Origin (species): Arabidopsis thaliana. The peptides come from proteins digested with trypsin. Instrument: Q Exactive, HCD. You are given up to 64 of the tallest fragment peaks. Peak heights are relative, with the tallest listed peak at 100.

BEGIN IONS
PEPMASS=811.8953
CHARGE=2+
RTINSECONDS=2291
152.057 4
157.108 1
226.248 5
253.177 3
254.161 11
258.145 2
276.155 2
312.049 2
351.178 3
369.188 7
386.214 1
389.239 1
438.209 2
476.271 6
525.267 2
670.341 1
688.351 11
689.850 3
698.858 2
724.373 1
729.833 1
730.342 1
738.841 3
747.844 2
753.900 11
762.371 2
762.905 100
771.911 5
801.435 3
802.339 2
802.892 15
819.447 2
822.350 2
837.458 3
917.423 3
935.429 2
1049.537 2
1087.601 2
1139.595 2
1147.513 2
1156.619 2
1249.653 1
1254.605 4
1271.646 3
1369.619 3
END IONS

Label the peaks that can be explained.
254.161 [b2], 258.145 [y2-H2O], 276.155 [y2], 351.178 [b3-H2O], 369.188 [b3], 389.239 [y3], 438.209 [b4-H3PO4], 476.271 [y4], 525.267 [b10-H3PO4^2], 670.341 [y6-H2O], 688.351 [y6], 689.850 [b13-H3PO4^2], 724.373 [b7-H3PO4], 729.833 [b13-H2O^2], 738.841 [b13^2], 762.905 [precursor-H3PO4^2], 801.435 [y7], 802.892 [precursor-H2O^2], 822.350 [b7], 837.458 [b8-H3PO4], 917.423 [b8-H2O], 935.429 [b8], 1049.537 [b10-H3PO4], 1087.601 [y10], 1147.513 [b10], 1156.619 [y11-H3PO4], 1249.653 [b12-H3PO4], 1254.605 [y11], 1271.646 [y12-H3PO4], 1369.619 [y12]

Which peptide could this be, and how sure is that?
{"RPDS[Phospho]ASKLPDSLEK": "strong, 95%"}

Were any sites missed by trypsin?
1 missed: after K7.